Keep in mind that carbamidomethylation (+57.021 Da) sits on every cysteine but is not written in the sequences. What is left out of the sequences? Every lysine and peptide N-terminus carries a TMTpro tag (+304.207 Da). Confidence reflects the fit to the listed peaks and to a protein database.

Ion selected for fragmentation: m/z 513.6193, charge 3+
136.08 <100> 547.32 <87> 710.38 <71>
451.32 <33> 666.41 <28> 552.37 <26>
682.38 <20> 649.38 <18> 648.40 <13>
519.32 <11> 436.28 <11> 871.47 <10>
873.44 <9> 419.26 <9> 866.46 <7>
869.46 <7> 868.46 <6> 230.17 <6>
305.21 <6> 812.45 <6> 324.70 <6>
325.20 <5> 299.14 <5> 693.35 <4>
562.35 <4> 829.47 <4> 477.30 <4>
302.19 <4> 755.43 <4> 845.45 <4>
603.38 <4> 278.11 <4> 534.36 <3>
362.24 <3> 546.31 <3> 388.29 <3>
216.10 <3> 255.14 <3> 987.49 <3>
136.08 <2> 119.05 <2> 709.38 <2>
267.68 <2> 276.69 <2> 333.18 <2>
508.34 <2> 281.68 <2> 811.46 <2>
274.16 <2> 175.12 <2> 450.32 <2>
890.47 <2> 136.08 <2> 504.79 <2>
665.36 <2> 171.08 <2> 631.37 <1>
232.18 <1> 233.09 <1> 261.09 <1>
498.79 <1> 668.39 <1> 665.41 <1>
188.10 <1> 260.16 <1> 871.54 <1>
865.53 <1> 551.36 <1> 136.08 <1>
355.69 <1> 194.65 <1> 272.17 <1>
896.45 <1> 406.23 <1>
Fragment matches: 136.08 immonium Y | 188.10 int NT-28 | 216.10 int NT | 267.68 y2-18^2+ | 276.69 y2^2+ | 278.11 int YN | 305.21 whole tag | 324.70 y3-18^2+ | 325.20 y3-17^2+ | 362.24 b1 | 406.23 y4-18^2+ | 419.26 b2 | 451.32 y1 | 519.32 a3 | 534.36 y2-18 | 547.32 b3 | 552.37 y2 | 648.40 y3-18 | 649.38 y3-17 | 666.41 y3 | 682.38 a4 | 693.35 b4-17 | 710.38 b4 | 811.46 y4-18 | 812.45 y4-17 | 829.47 y4 | 845.45 a5 | 873.44 b5 | 987.49 b6
Sequence: GGQYYNTK (confidence 99%)
Elemental formula: C57[13C]14H109N13[15N]4O20 | Theoretical neutral mass: 1537.8386 Da | Mass error: -1.6 ppm | Bond coverage: 7 of 7 | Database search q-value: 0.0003 | Order not shown by the fragments: none

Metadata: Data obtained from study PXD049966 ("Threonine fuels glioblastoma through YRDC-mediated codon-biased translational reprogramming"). The sample was sourced from Homo sapiens. Recorded for this sample: strain: GSC456; material: glioblastoma stem cells; health: glioblastoma; fraction: 04. The peptides come from proteins digested with trypsin. The mass spectrometer used was Orbitrap Fusion Lumos, with HCD as the fragmentation method.